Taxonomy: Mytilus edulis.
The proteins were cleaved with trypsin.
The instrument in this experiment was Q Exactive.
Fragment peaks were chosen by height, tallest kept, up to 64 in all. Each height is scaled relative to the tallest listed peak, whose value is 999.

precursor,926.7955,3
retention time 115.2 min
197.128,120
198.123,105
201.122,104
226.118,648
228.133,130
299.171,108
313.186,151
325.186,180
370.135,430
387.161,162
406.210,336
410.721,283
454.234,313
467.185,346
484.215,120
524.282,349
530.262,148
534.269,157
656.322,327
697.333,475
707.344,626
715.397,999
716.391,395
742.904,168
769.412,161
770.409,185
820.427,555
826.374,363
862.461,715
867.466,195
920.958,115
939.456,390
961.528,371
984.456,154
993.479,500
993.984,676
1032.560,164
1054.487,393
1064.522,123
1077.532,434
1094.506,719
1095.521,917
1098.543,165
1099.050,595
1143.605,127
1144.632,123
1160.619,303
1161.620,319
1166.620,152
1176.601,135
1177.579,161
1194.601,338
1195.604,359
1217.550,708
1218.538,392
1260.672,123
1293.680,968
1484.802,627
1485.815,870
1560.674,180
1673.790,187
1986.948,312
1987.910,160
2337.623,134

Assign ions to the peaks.
int PSK (313.186), b4-NH3 (370.135), b4 (387.161), y3 (406.210), b5-NH3 (467.185), b5 (484.215), y4 (534.269), int PSKLDD (656.322), y5 (697.333), y6 (826.374), y7 (939.456), y16^2+ (993.479), y16^2+ 13C (993.984), y8 (1054.487), y18^2+ (1098.543), y9 (1217.550), y12 (1560.674)

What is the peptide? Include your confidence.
{"TGNNPVPLPSKLDDIYDLEYQC[Carbamidomethyl]VK": "99%"}

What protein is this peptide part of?
SURF1-like protein (MEDL_15462, A0A8S3QVN2), residues 69 to 92 (not unique: other genes encoding it, 1).